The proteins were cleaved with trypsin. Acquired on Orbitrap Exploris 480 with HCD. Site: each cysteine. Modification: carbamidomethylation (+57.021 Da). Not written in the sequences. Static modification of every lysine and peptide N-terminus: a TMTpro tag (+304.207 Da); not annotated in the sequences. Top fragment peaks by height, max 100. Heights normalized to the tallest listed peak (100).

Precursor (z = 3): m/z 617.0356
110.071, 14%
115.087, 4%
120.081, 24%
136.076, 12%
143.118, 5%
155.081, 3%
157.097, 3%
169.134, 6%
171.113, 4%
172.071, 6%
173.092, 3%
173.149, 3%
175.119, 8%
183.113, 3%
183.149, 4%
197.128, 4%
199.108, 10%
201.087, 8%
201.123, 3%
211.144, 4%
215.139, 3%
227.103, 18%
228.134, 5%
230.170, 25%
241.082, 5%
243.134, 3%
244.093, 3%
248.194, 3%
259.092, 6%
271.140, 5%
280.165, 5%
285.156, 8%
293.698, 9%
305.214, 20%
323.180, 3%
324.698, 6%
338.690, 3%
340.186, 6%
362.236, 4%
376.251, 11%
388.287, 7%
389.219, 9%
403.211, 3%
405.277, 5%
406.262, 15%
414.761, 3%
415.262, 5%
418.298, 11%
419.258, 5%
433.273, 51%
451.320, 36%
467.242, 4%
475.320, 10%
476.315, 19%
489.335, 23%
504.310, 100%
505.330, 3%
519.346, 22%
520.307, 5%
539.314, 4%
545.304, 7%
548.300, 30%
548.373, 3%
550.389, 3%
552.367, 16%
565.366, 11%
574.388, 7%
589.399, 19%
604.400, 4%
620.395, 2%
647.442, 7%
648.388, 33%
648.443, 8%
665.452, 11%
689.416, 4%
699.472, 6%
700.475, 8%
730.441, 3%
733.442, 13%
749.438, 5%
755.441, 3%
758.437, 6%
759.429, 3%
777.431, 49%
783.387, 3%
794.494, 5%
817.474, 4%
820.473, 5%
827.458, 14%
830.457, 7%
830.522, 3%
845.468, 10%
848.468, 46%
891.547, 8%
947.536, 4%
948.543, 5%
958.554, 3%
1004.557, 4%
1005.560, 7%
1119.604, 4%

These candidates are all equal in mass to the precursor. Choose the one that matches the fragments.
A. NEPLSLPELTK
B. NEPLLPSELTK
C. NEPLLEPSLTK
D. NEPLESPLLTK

Answer: A (NEPLSLPELTK).

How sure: very high
Peaks accounted for:
mz,ion
305.214,cleaved tag
419.258,b1
451.320,y1
520.307,a2
548.300,b2
552.367,y2
647.442,y3-H2O
665.452,y3
730.441,a4
758.437,b4
794.494,y4
817.474,a5
827.458,b5-H2O
845.468,b5
891.547,y5
958.554,b6